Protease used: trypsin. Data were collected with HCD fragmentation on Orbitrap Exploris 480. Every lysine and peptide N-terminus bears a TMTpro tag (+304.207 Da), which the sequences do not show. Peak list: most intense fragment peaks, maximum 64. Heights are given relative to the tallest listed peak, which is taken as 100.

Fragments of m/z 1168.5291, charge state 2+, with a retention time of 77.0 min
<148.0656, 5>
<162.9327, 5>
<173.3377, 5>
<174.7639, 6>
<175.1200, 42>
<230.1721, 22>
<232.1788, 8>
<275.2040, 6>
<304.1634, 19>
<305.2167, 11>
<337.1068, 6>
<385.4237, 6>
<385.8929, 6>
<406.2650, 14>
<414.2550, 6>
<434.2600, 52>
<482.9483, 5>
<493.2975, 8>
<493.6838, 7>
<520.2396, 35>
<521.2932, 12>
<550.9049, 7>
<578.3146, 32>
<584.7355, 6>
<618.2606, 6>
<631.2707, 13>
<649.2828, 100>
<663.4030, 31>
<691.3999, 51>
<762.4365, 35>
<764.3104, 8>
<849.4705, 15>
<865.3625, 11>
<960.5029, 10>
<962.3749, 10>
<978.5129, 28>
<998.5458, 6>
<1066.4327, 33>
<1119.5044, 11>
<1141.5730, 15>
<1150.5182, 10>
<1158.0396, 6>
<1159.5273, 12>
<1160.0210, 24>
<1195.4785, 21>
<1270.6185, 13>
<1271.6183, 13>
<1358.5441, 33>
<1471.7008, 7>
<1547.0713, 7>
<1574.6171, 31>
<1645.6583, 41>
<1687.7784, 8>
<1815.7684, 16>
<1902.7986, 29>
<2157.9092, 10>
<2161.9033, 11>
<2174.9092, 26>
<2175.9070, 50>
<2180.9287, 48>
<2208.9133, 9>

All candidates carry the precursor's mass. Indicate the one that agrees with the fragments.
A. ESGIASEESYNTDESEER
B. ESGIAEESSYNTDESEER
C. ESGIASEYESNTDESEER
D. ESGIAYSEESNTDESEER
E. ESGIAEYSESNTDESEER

The answer is C.

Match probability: 99%
Peak assignments: 175.1200 = y1 | 304.1634 = y2 | 305.2167 = intact tag | 406.2650 = a1 | 434.2600 = b1 | 493.2975 = a2 | 520.2396 = y4 | 521.2932 = b2 | 578.3146 = b3 | 631.2707 = y5-H2O | 649.2828 = y5 | 663.4030 = a4 | 691.3999 = b4 | 762.4365 = b5 | 764.3104 = y6 | 849.4705 = b6 | 865.3625 = y7 | 960.5029 = b7-H2O | 962.3749 = y8-NH3 | 978.5129 = b7 | 1066.4327 = y9 | 1141.5730 = b8 | 1159.5273 = prec-H2O²⁺ | 1160.0210 = prec-NH3²⁺ | 1195.4785 = y10 | 1270.6185 = b9 | 1271.6183 = b9 iso1 | 1358.5441 = y11 | 1471.7008 = b11 | 1574.6171 = y13 | 1645.6583 = y14 | 1687.7784 = b13 | 1815.7684 = y16 | 1902.7986 = y17